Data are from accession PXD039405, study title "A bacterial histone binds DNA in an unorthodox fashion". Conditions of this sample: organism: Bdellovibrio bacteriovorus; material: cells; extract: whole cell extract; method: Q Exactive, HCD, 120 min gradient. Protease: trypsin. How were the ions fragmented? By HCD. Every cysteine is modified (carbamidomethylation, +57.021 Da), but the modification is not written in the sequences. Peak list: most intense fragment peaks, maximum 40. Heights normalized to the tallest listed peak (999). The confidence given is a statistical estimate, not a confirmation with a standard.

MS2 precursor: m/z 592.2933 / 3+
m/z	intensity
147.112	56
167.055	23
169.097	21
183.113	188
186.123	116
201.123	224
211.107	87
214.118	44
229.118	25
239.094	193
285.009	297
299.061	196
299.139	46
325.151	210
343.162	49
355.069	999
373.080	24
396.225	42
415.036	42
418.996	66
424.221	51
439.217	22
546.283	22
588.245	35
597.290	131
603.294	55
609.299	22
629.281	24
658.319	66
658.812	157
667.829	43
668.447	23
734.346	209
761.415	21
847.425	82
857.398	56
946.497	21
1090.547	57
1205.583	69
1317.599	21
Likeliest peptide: EVNVQDGSVIHGTYEK [firm, 99%]
Modifications: none | Chemical formula: C76H119N21O28 | Monoisotopic mass: 1773.8533 Da | Precursor error: +2.7 ppm | Explained intensity: 39% | Cleavages seen: 10 of 15 | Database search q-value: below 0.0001 | Taxon: Bdellovibrio bacteriovorus | Neutral mass: 1773.858 Da
Fragment matches:
y(1)	147.112
y(3)	439.217
y(5)	597.290
y(6)	734.346
y(7)	847.425
y(7)++	424.221
y(8)	946.497
y(10)	1090.547
y(11)	1205.583
y(11)++	603.294
b(2)	229.118
b(3)	343.162
y(12)-H2O++	658.319
y(12)-NH3++	658.812
b(2)-H2O	211.107
b(3)-H2O	325.151
b(12)-H2O++	609.299
a(2)	201.123